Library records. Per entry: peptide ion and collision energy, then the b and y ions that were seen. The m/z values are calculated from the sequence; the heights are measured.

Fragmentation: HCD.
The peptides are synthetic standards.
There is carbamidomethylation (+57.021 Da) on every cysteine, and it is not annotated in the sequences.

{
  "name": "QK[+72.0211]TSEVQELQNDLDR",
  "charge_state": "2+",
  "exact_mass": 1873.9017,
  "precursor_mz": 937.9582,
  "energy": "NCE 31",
  "mz_array": [175.119, 290.146, 329.182, 403.230, 430.230, 518.257, 632.300, 679.333, 760.358, 873.431, 873.442, 1002.474, 1002.485, 1115.558, 1130.544, 1229.612, 1445.687, 1546.734, 1746.850],
  "intensity_array": [82, 11, 100, 13, 27, 13, 17, 3, 45, 16, 16, 11, 11, 1, 27, 19, 5, 17, 5],
  "annotation": ["y1", "y2", "b2", "y3", "b3", "y4", "y5", "b11++", "y6", "b7", "y7", "b8", "y8", "b9", "y9", "y10", "y12", "y13", "y14"]
}

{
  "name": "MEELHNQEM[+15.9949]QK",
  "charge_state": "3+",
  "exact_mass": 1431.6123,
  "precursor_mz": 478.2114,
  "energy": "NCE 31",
  "mz_array": [147.113, 261.090, 275.171, 320.642, 340.158, 377.663, 390.133, 397.179, 422.207, 465.709, 503.217, 506.214, 522.251, 551.249, 586.772, 651.293, 679.308, 793.351, 882.377, 930.410, 1011.420, 1043.494, 1158.455, 1172.536],
  "intensity_array": [57, 42, 17, 2, 4, 2, 9, 3, 22, 90, 3, 1, 42, 23, 43, 100, 24, 62, 3, 25, 3, 4, 1, 1],
  "annotation": ["y1", "b2", "y2", "b5++", "y5++", "b6++", "b3", "y6++", "y3", "y7++", "b4", "b8++", "y8++", "y4", "y9++", "y10++", "y5", "y6", "b7", "y7", "b8", "y8", "b9", "y9"]
}

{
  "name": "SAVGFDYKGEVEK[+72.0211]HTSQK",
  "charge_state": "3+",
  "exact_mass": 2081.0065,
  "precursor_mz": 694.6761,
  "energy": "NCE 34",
  "mz_array": [147.113, 159.076, 181.605, 258.145, 275.171, 315.166, 362.203, 463.251, 600.310, 753.383, 800.426, 904.429, 912.942, 929.469, 1028.537, 1214.601],
  "intensity_array": [51, 100, 10, 31, 17, 16, 32, 33, 24, 14, 24, 24, 23, 9, 21, 46],
  "annotation": ["y1", "b2", "y3++", "b3", "y2", "b4", "y3", "y4", "y5", "y12++", "y6", "b16++", "y15++", "y7", "y8", "y10"]
}

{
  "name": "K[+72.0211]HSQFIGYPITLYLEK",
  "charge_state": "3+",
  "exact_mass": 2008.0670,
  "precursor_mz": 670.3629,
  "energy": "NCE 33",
  "mz_array": [147.113, 276.155, 338.182, 389.239, 425.214, 488.789, 552.303, 553.273, 570.321, 665.387, 700.341, 766.435, 813.425, 870.447, 879.519, 976.571, 1033.510, 1196.656],
  "intensity_array": [13, 9, 30, 16, 7, 41, 23, 24, 7, 13, 56, 80, 15, 75, 28, 100, 35, 10],
  "annotation": ["y1", "y2", "b2", "y3", "b3", "y8++", "y4", "b4", "y9++", "y5", "b5", "y6", "b6", "b7", "y7", "y8", "b8", "y10"]
}

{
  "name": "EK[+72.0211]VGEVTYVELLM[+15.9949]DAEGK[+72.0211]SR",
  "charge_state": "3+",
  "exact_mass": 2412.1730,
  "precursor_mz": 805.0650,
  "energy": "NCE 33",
  "mz_array": [175.119, 262.151, 330.166, 429.234, 462.267, 486.256, 489.743, 519.289, 539.277, 603.798, 604.303, 615.298, 648.331, 660.340, 714.367, 718.359, 719.368, 815.415, 834.395, 978.478, 1077.546, 1206.589, 1207.599, 1319.673],
  "intensity_array": [19, 33, 12, 8, 15, 7, 11, 69, 46, 19, 8, 10, 39, 4, 14, 4, 67, 30, 100, 41, 10, 34, 19, 10],
  "annotation": ["y1", "y2", "b2", "b3", "y3", "b4", "b8++", "y4", "b9++", "b10++", "y10++", "b5", "y5", "b11++", "b6", "y12++", "y6", "b7", "y7", "b8", "b9", "b10", "y10", "b11"]
}

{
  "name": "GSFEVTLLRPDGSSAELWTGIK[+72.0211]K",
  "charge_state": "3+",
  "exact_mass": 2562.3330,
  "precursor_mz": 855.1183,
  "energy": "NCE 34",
  "mz_array": [147.113, 292.129, 347.229, 421.172, 460.313, 517.334, 618.382, 734.372, 804.461, 915.491, 972.033, 1003.557, 1022.557],
  "intensity_array": [54, 23, 100, 21, 10, 45, 46, 37, 33, 18, 14, 9, 24],
  "annotation": ["y1", "b3", "y2", "b4", "y3", "y4", "y5", "b7", "y6", "y16++", "y17++", "b9", "y18++"]
}